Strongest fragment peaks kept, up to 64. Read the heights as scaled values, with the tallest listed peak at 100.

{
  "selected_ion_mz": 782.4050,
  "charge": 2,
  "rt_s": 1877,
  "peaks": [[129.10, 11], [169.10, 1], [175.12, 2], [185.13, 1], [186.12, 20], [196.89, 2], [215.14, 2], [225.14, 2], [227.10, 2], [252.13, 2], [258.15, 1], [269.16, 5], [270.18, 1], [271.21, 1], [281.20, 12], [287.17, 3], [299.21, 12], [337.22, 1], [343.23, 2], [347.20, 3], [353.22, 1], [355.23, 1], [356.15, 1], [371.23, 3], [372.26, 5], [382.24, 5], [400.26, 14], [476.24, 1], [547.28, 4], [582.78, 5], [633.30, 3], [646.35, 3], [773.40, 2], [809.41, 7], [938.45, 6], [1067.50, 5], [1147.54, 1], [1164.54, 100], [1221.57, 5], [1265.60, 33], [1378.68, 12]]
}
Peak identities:
  169.10 b2-NH3
  175.12 y1
  186.12 b2
  215.14 internal IT
  227.10 internal PE
  271.21 a3
  281.20 b3-H2O
  299.21 b3
  343.23 internal KIT
  347.20 y3
  356.15 internal PEE
  372.26 a4
  382.24 b4-H2O
  400.26 b4
  476.24 y4
  547.28 y5
  582.78 y10++
  633.30 y11++
  646.35 y6
  773.40 prec-H2O++
  809.41 y7
  938.45 y8
  1067.50 y9
  1147.54 y10-NH3
  1164.54 y10
  1265.60 y11
  1378.68 y12
First choice: GKITPEEYVAETAR, probability 99%
Modifications: none
Calculated mass: 1562.7940 Da
Precursor error: +0.9 ppm
Share of listed intensity explained: 87%
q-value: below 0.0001
From protein: Maf-like protein (SMACR_02861, A0A8S8ZX43)
Position in protein: 86-99
Protein's organism: Sordaria macrospora
Residues the ladder does not order: G1-K2, T12-A13

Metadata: The analysed material came from Sordaria macrospora. Sample details: strain: R19027 (wild type); genotype: wild type; genome: PRJNA391581; material: mycelium; time: 7 days; medium: BMM liquid medium; method: trypsin digestion, pH 8. The digest was prepared with trypsin.